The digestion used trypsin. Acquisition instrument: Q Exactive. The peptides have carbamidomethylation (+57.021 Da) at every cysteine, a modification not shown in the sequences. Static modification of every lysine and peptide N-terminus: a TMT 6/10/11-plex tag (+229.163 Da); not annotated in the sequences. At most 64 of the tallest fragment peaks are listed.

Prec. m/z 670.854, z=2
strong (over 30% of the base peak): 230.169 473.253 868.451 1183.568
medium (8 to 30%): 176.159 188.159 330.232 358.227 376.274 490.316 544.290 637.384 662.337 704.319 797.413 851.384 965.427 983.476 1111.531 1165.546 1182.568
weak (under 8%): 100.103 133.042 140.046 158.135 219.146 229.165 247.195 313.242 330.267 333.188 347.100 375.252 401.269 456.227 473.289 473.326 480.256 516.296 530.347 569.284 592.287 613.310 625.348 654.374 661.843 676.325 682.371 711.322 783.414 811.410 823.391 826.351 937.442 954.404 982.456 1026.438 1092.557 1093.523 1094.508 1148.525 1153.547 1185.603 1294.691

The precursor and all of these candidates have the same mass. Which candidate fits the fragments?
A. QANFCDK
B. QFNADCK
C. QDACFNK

(C)

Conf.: very strong
Fragment assignments: 133.04 is Imm-C(cam); 230.17 is cleaved tag; 330.23 is a1+; 347.10 is int. DAC; 358.23 is b1+; 376.27 is y1+; 456.23 is b2-NH3+; 473.25 is b2+; 473.29 is y2-NH3+; 490.32 is y2+; 516.30 is a3+; 544.29 is b3+; 637.38 is y3+; 661.84 is prec-H2O++; 662.34 is prec-NH3++; 676.33 is a4+; 704.32 is b4+; 797.41 is y4+; 823.39 is a5+; 851.38 is b5+; 868.45 is y5+; 965.43 is b6+; 983.48 is y6+